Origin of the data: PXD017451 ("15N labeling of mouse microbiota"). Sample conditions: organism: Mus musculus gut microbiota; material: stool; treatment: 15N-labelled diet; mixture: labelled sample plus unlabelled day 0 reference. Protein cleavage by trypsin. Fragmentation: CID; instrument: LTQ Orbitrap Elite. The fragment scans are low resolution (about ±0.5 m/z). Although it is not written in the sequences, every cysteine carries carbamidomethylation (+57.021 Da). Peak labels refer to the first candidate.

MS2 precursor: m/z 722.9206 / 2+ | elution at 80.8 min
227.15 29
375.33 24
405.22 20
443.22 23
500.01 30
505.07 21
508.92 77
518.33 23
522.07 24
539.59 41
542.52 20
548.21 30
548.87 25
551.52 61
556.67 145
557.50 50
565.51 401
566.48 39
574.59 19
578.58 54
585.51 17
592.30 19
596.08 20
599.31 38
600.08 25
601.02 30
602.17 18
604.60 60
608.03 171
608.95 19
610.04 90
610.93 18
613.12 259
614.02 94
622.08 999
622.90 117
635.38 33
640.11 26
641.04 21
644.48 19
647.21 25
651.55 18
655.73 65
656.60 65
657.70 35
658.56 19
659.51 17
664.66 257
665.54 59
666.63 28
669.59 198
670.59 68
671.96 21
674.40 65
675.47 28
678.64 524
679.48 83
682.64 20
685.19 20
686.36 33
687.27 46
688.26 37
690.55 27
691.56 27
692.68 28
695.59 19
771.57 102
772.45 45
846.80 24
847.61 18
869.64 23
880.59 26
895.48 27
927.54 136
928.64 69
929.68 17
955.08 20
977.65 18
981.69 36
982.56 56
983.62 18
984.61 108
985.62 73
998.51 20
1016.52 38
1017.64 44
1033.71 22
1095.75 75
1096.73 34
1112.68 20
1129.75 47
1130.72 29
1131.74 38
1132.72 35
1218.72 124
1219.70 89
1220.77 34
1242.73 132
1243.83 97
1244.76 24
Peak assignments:
mz,ion
674.40,y6
927.54,y8
984.61,y9
1131.74,y10
1218.72,y11
610.04,y11++
227.15,b2
518.33,b5
771.57,b7
981.69,b9
1095.75,b10
1242.73,b11
622.08,b11++
678.64,b12++
443.22,b4-H2O
669.59,b12-H2O++
675.47,y6 isotope
772.45,b7 isotope
928.64,y8 isotope
985.62,y9 isotope
1096.73,b10 isotope
1219.70,y11 isotope
1243.83,b11 isotope
Candidate peptides:
1. IISFGPRPLNFLA: very strong
Mods: none | Elemental formula: C70H109N17O16 | Monoisotopic mass: 1443.8238 Da | Mass error: +2.0 ppm | Explained intensity: 46% | Backbone bonds with an ion: 9 of 12 | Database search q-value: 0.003 | Neutral mass: 1443.827 Da | Residues whose order the peaks leave open: P6-R7, P8-L9